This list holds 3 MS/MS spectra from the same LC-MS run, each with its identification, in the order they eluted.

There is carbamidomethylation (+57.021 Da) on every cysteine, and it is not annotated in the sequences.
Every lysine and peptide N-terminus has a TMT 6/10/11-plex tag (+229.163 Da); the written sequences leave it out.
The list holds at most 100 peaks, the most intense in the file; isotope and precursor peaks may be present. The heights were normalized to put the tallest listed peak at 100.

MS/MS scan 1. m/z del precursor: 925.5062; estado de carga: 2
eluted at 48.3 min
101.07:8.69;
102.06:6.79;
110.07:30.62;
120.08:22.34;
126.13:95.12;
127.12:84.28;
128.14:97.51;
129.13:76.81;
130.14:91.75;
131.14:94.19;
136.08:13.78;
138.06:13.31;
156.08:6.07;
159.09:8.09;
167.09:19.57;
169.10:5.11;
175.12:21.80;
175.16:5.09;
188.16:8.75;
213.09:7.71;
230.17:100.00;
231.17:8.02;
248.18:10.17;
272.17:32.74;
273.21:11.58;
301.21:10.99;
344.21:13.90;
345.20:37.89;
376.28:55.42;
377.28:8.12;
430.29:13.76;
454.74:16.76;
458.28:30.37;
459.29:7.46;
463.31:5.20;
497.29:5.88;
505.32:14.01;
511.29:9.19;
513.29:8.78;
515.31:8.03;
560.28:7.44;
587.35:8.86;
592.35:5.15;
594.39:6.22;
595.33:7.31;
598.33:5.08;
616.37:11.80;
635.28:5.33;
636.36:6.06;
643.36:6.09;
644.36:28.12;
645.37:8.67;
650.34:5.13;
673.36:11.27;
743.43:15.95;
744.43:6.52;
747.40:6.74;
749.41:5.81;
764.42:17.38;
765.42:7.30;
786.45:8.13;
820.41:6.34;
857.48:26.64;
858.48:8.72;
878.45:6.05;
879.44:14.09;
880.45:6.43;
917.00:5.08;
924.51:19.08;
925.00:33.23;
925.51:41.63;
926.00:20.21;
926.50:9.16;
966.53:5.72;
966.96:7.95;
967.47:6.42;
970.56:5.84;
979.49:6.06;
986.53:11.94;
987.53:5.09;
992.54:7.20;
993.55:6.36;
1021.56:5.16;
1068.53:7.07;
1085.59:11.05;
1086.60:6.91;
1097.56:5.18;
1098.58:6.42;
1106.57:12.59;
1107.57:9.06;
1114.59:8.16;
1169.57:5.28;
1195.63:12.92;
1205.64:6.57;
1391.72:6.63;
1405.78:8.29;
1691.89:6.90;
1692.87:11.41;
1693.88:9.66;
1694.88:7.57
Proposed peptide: DLWVNIDQMEK as its M+1 isotope, 99%
Mods: only the fixed ones; Chemical formula: C77[13C]8H135N17[15N]2O24S; Calculated mass: 1847.9857 Da; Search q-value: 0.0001; Protein's organism: Homo sapiens; Order not shown by the fragments: none
Fragment assignments:
101.07,immonium Q
102.06,immonium E
126.13,reporter ion
127.12,reporter ion
128.14,reporter ion
129.13,reporter ion
130.14,reporter ion
131.14,reporter ion
159.09,immonium W
230.17,tag ion
231.17,tag ion isotope
345.20,b1
376.28,y1
377.28,y1 isotope
430.29,a2
458.28,b2
459.29,b2 isotope
505.32,y2
616.37,a3
636.36,y3
644.36,b3
645.37,b3 isotope
743.43,b4
744.43,b4 isotope
747.40,y4-NH3
764.42,y4
765.42,y4 isotope
857.48,b5
858.48,b5 isotope
879.44,y5
880.45,y5 isotope
925.00,precursor(2+)
925.51,precursor(2+) isotope
926.00,precursor(2+) 2nd isotope
926.50,precursor(2+) 3rd isotope
970.56,b6
992.54,y6
1085.59,b7
1086.60,b7 isotope
1106.57,y7
1107.57,y7 isotope
1195.63,b8-H2O
1205.64,y8
1391.72,y9

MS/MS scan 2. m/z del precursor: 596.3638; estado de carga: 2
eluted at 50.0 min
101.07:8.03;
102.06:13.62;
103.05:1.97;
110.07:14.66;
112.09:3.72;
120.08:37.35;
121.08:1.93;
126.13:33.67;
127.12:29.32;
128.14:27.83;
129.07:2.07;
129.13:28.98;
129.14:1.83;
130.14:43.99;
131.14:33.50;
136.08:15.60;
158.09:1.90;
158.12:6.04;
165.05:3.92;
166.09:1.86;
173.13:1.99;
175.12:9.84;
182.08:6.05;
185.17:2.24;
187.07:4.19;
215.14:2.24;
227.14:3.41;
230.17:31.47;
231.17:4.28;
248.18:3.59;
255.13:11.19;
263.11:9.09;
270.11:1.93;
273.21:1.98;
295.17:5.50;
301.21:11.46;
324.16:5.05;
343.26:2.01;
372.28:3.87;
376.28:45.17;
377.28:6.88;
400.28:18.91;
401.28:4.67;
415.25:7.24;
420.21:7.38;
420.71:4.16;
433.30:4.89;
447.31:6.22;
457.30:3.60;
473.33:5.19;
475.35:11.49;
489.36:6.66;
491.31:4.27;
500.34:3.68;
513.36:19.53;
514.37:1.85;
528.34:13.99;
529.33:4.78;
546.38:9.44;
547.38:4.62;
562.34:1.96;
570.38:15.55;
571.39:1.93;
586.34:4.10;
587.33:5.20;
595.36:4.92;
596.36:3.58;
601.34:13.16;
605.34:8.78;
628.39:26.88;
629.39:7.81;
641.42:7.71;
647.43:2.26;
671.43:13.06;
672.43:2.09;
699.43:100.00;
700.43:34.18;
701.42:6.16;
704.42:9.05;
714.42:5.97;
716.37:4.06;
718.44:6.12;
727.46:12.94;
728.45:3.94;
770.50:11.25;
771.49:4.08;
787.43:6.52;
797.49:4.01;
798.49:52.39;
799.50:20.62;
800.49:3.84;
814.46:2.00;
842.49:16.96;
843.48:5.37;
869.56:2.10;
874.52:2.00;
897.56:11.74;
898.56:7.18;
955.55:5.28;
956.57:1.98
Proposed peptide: AVLGEVVLY, 99%
Mods: only the fixed ones; Chemical formula: C54[13C]4H95N10[15N]O15; Calculated mass: 1190.7114 Da; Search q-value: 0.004; Protein's organism: Homo sapiens; Specificity: one end was not made by the enzyme; Order not shown by the fragments: none
Fragment assignments:
102.06,immonium E
126.13,reporter ion
127.12,reporter ion
128.14,reporter ion
129.13,reporter ion
129.14,reporter ion
130.14,reporter ion
131.14,reporter ion
136.08,immonium Y
182.08,y1
230.17,tag ion
231.17,tag ion isotope
273.21,a1
295.17,y2
301.21,b1
372.28,a2
400.28,b2
401.28,b2 isotope
513.36,b3
514.37,b3 isotope
570.38,b4
571.39,b4 isotope
671.43,a5
699.43,b5
700.43,b5 isotope
770.50,a6
798.49,b6
799.50,b6 isotope
897.56,b7
898.56,b7 isotope

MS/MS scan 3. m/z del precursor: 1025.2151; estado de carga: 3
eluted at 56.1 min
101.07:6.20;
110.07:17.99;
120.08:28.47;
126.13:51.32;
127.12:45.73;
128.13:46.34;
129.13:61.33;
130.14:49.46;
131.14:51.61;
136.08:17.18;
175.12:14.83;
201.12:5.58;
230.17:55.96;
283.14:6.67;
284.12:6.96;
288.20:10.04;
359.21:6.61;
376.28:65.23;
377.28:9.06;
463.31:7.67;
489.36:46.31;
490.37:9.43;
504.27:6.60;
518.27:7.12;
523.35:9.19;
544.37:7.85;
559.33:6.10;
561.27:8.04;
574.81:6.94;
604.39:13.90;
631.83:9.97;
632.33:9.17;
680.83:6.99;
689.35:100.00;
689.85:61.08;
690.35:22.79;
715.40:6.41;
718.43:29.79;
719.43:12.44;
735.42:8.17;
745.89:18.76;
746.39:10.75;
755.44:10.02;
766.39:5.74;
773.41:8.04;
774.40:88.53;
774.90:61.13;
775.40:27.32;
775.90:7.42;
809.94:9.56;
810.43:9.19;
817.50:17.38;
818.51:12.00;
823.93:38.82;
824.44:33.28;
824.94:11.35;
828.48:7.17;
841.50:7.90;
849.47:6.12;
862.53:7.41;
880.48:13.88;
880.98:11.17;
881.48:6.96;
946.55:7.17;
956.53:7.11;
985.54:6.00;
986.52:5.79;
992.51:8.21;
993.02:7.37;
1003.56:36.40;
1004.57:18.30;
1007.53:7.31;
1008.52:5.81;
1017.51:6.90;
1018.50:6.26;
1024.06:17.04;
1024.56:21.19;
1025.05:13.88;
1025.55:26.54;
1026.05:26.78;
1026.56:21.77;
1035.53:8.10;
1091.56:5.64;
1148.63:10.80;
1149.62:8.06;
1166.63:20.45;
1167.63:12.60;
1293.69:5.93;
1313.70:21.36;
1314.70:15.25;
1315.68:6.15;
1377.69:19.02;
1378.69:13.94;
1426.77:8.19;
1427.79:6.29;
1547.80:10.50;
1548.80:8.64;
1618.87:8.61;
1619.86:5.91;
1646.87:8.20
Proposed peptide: EREEYVLNDIGVIFYGEVNDIK as its M+1 isotope, 99%
Mods: only the fixed ones; Chemical formula: C134[13C]8H220N30[15N]2O43; Calculated mass: 3071.6221 Da; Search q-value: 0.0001; Protein's organism: Homo sapiens; Order not shown by the fragments: R2-E3, E4-V6
Fragment assignments:
120.08,immonium F
126.13,reporter ion
127.12,reporter ion
128.13,reporter ion
129.13,reporter ion
130.14,reporter ion
131.14,reporter ion
136.08,immonium Y
230.17,tag ion
359.21,b1
376.28,y1
377.28,y1 isotope
489.36,y2
490.37,y2 isotope
518.27,b6(2+)
574.81,b7(2+)
604.39,y3
631.83,b8(2+)
632.33,b8(2+) isotope
680.83,b9-NH3(2+)
689.35,b9(2+)
689.85,b9(2+) isotope
690.35,b9(2+) 2nd isotope
718.43,y4
719.43,y4 isotope
745.89,b10(2+)
746.39,b10(2+) isotope
774.40,b11(2+)
774.90,b11(2+) isotope
775.40,b11(2+) 2nd isotope
775.90,b11(2+) 3rd isotope
810.43,y19(3+)
817.50,y5
818.51,y5 isotope
823.93,b12(2+)
824.44,b12(2+) isotope
824.94,b12(2+) 2nd isotope
880.48,b13(2+)
880.98,b13(2+) isotope
881.48,b13(2+) 2nd isotope
946.55,y6
1003.56,y7
1004.57,y7 isotope
1007.53,a6
1035.53,b6
1148.63,b7
1149.62,b7 isotope
1166.63,y8
1167.63,y8 isotope
1313.70,y9
1314.70,y9 isotope
1377.69,b9
1378.69,b9 isotope
1426.77,y10
1547.80,b11
1548.80,b11 isotope
1618.87,a12
1619.86,a12 isotope
1646.87,b12

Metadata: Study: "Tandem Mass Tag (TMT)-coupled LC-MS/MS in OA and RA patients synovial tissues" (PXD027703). Material from Homo sapiens was analysed. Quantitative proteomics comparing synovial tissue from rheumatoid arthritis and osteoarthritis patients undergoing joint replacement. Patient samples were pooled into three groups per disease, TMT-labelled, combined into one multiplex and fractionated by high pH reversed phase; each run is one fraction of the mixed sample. Recorded for this sample: run type: fraction series; material: synovial tissue; mixed groups: rheumatoid arthritis pools and osteoarthritis pools; extract: high pH reversed-phase peptide fraction. Proteolytic enzyme: trypsin. Note that the data were acquired on Q Exactive with HCD fragmentation.